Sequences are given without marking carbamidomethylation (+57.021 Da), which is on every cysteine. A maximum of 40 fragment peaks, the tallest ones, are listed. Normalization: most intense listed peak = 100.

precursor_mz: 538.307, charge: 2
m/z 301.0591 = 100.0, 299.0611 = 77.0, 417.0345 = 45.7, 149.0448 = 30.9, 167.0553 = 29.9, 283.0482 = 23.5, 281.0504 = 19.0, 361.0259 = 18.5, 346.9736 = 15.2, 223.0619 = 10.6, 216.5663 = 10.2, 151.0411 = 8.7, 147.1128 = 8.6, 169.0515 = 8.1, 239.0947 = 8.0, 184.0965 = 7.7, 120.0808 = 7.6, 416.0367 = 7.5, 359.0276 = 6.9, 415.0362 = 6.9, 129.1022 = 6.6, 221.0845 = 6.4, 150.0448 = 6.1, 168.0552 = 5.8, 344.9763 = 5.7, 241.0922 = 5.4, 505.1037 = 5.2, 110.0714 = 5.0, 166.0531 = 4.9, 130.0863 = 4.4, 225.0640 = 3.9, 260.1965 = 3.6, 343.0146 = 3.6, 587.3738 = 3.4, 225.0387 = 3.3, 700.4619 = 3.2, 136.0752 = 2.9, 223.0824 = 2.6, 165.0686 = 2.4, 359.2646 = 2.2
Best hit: M(+15.99)K(+100.02)LVEVIK
Confidence: 0.40
Measured neutral mass: 1074.599 Da
Explained peaks:
- y1-H2O, 129.1022
- y1-NH3, 130.0863
- y1, 147.1128
- y2, 260.1965
- y3, 359.2646
- y5, 587.3738
- y6, 700.4619

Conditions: The sample was obtained from Mus musculus. The study asks how lysine succinylation of brain proteins changes after intracerebral hemorrhage in mice. Hemorrhage was induced by collagenase injection into the left striatum, with saline-injected sham controls. Brain tissue was taken 3 days later for label-free quantitative succinylproteomics, with three biological replicates per group. Conditions of this sample: strain: C57BL/6; material: brain tissue; treatment: sham (saline injection); time: 3 days after surgery; extract: succinyllysine-enriched peptides. The peptides come from proteins digested with trypsin. Which instrument and fragmentation? Q Exactive HF and HCD.